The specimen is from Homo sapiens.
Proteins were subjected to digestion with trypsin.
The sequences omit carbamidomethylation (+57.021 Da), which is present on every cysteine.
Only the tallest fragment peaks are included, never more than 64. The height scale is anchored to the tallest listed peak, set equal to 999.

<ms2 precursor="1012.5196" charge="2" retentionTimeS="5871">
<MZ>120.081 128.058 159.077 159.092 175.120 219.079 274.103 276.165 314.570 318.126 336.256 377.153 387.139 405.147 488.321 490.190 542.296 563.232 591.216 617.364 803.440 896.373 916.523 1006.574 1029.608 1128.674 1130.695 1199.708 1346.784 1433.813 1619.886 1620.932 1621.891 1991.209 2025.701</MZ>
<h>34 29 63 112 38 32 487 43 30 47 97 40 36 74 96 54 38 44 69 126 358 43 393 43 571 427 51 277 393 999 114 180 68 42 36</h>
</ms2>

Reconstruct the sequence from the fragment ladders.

Taking the precursor at m/z 1012.5196 with its charge of 2+, we get a neutral mass of 2023.025 Da.

From the C-terminus, the y series, with water plus one proton (19.018) as its origin:
y1 175.120: +156.102 = R
y2 276.165: +101.045 = T
y4 488.321: +212.156 = tentatively L/I + V, order unknown
y5 617.364: +129.043 = E
y6 803.440: +186.076 = W
y7 916.523: +113.083 = L/I
y8 1029.608: +113.085 = L/I
y9 1128.674: +99.066 = V
y10 1199.708: +71.034 = A
y11 1346.784: +147.076 = F
y12 1433.813: +87.029 = S
y13 1619.886: +186.073 = W
Going from the last y ion to the whole peptide (MH+): 404.15 = residues left unassigned

The b ions, taken from the N-terminus, build up from a proton (1.007):
b2 159.077: +158.070 = tentatively A + S, or G + T, order unknown
b3 274.103: +115.026 = D
b4 405.147: +131.044 = M
b5 591.216: +186.069 = W
b(n) 896.373: +305.157 = residues left unassigned

So far the sequence reads (158.070 Da)DMWSFAVLLWE(212.156 Da)TR, with masses in place of the unread parts. Any L could be I.

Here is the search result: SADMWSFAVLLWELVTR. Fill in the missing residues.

158.070 = SA (calculated 158.069)
212.156 = LV (calculated 212.152)
The whole peptide comes to 2023.024 Da, against 2023.025 measured.

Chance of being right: 99%
Ion assignments: 120.081 -> immonium F, 159.077 -> b2, 159.092 -> immonium W, 175.120 -> y1, 274.103 -> b3, 276.165 -> y2, 318.126 -> MW internal, 387.139 -> b4-H2O, 405.147 -> b4, 488.321 -> y4, 542.296 -> LLWE internal, 591.216 -> b5, 617.364 -> y5, 803.440 -> y6, 896.373 -> b8, 916.523 -> y7, 1029.608 -> y8, 1128.674 -> y9, 1199.708 -> y10, 1346.784 -> y11, 1433.813 -> y12, 1619.886 -> y13